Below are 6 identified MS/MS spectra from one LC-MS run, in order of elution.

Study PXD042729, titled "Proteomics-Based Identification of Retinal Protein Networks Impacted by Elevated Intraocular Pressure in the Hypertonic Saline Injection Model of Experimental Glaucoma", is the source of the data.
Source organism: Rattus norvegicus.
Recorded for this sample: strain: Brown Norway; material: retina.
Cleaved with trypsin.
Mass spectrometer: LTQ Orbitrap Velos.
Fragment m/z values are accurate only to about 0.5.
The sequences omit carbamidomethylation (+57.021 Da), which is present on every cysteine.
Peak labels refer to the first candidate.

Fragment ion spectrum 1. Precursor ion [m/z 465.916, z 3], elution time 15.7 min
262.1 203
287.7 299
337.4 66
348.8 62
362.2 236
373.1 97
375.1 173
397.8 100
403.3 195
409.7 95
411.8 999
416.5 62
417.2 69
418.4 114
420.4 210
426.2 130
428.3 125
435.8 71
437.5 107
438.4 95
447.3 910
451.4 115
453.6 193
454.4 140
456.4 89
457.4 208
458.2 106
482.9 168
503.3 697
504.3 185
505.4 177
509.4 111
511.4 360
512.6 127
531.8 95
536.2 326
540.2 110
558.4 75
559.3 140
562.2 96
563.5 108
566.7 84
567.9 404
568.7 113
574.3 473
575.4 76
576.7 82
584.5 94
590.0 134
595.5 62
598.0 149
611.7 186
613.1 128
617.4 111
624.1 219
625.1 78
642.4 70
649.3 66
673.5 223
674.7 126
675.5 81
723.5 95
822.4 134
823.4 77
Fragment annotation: [(262.1, "y2"), (375.1, "y3"), (503.3, "y4"), (574.3, "y5"), (673.5, "y6"), (337.4, "y6 2+"), (362.2, "b6 2+"), (822.4, "b7"), (411.8, "b7 2+"), (447.3, "b8 2+"), (511.4, "b9 2+"), (567.9, "b10 2+"), (504.3, "y4 isotope"), (575.4, "y5 isotope"), (674.7, "y6 isotope"), (823.4, "b7 isotope")]
Best match: SHLQEQVAQLSR, probability 0.99
Modifications: none
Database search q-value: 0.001
Order taken from the database: S1-Q6, S11-R12

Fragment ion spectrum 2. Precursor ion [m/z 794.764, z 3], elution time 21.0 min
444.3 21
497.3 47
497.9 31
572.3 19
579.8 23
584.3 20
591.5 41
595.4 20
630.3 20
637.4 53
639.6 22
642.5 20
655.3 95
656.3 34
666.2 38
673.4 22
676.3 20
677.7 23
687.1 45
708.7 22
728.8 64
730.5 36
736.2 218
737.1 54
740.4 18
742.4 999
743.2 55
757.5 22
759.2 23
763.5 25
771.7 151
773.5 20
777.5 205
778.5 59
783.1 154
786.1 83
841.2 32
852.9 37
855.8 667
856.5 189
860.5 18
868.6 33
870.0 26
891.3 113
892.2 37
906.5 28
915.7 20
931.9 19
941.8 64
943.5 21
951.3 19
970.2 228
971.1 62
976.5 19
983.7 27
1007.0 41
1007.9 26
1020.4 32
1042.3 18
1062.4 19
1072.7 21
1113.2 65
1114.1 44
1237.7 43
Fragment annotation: [(771.7, "y16 2+"), (855.8, "y18 2+"), (891.3, "y19 2+"), (941.8, "y20 2+"), (970.2, "y21 2+"), (742.4, "y24 3+"), (444.3, "b5"), (673.4, "b8"), (736.2, "y24-H2O 3+"), (655.3, "b8-H2O"), (656.3, "b8-H2O isotope")]
Best match: GTPSTGTAPAPGPTPVPASVPRPAAK, probability 0.90
Modifications: none
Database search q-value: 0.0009
Order taken from the database: G1-T2, P3-T5, P9-A10, P11-K26

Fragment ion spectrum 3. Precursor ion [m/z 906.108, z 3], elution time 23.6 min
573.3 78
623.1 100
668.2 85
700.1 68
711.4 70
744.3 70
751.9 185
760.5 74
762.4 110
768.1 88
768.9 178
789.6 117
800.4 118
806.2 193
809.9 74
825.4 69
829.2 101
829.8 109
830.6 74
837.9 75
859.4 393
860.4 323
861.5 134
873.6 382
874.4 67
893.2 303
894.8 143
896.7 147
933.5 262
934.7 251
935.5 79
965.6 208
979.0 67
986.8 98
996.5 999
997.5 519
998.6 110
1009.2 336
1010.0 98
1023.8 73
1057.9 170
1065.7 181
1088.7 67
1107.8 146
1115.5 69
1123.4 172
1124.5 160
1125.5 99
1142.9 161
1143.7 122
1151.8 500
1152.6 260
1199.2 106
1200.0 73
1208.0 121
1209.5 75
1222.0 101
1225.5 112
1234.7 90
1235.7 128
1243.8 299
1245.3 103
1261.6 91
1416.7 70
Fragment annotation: [(760.5, "y6"), (1261.6, "y10"), (751.9, "y13 2+"), (965.6, "y17 2+"), (1009.2, "y18 2+"), (1065.7, "y19 2+"), (1123.4, "y20 2+"), (1151.8, "y21 2+"), (1208.0, "y22 2+"), (1243.8, "y23 2+"), (979.0, "b19 2+"), (1222.0, "b23 2+"), (1115.5, "y9-NH3")]
Best match: VMALGDLSKPSDGAIEENEQQDNKK, probability 0.90
Modifications: none
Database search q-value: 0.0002
Order taken from the database: V1-M2, K9-D12, G13-I15, E16-E19, Q20-N23

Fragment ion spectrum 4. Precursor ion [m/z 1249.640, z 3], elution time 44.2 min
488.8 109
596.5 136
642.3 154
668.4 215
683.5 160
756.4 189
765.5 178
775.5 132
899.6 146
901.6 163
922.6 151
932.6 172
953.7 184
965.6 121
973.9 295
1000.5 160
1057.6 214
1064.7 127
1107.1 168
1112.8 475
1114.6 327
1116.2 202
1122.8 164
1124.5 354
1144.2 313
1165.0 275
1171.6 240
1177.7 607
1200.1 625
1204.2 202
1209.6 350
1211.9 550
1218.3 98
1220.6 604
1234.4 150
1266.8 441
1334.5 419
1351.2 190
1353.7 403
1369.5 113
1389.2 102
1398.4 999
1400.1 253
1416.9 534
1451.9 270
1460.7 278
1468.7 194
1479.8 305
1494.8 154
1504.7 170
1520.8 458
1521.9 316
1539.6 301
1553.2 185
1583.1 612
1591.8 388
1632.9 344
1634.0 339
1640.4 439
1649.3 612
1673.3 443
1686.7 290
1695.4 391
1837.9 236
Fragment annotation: [(953.7, "y9"), (1520.8, "y14"), (1591.8, "y15"), (1460.7, "y28 2+"), (1553.2, "y29 2+"), (642.3, "b6"), (1504.7, "b14"), (1632.9, "b15"), (775.5, "b22 3+"), (1494.8, "b28 2+"), (1673.3, "b31 2+"), (1064.7, "y10-H2O"), (1000.5, "y19-H2O 2+"), (973.9, "y18 2+ or y28 3+"), (1521.9, "y14 isotope"), (1634.0, "b15 isotope")]
Best match: DILQTAWLQGGLAHKPAPEEAPPDEEPPKEVLAEA, probability 0.90
Modifications: none
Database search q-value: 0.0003
Order taken from the database: D1-A6, L8-H14, P16-E20, P23-E26, K29-V31, L32-A35

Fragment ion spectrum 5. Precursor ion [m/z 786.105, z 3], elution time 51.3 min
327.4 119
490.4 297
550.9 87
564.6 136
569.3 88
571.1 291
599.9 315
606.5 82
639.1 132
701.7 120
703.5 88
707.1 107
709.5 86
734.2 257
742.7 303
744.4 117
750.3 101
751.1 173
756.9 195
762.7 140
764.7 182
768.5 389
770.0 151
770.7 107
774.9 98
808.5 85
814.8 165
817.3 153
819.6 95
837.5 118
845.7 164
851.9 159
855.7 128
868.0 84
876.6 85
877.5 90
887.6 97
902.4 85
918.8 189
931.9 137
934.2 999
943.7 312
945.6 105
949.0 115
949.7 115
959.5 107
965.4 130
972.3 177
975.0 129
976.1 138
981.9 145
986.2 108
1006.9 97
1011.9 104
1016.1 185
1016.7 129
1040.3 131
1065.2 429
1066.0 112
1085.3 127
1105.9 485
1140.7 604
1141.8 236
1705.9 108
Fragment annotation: [(701.7, "y6"), (814.8, "y7"), (1140.7, "y10"), (571.1, "y10 2+"), (606.5, "y11 2+"), (934.2, "y18 2+"), (1065.2, "y20 2+"), (327.4, "b3"), (490.4, "b4"), (949.0, "b18 2+"), (1105.9, "b21 2+"), (1006.9, "y19-H2O 2+"), (569.3, "b5-H2O"), (564.6, "b11-H2O 2+"), (599.9, "b12-H2O 2+"), (819.6, "b16-H2O 2+"), (1040.3, "b20-H2O 2+"), (1141.8, "y10 isotope")]
Best match: VQVYPPVGAM[Oxidation]SAPTQLQLSLLK, probability 0.90
Modifications: oxidation on M10
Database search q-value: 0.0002
Order taken from the database: V1-Q2, P5-S11, P13-Q15, Q17-L18, S19-L21

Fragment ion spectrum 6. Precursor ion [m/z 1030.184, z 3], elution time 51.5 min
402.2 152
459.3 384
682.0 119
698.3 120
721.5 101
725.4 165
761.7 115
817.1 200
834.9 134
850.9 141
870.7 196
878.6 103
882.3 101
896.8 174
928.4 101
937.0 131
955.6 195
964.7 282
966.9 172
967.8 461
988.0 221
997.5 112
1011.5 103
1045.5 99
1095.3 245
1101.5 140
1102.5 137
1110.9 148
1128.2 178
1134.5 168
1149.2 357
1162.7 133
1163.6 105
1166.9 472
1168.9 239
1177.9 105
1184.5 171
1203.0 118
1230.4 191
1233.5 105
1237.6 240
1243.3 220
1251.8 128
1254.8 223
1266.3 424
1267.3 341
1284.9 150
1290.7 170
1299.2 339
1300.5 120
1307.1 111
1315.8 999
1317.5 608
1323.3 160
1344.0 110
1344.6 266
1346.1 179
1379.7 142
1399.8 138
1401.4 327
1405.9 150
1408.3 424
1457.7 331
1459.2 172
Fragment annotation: [(402.2, "y3"), (459.3, "y4"), (870.7, "y8"), (1162.7, "y10"), (1233.5, "y11"), (1290.7, "y12"), (1045.5, "y18 2+"), (1237.6, "y22 2+"), (1408.3, "y25 2+"), (1101.5, "b10"), (928.4, "b16 2+"), (1166.9, "b20 2+"), (1266.3, "b22 2+"), (1315.8, "b23 2+"), (1344.6, "b24 2+"), (1401.4, "b25 2+"), (1457.7, "b26 2+"), (882.3, "b8-NH3"), (1163.6, "y10 isotope")]
Best match: CLTKLPEGTTYEEYLGAEYLQAVGNIR, probability 0.99
Modifications: only the fixed ones
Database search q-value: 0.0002
Order taken from the database: C1-L2, T3-L5, P6-T9, Y11-L15, E18-Y19, Q21-A22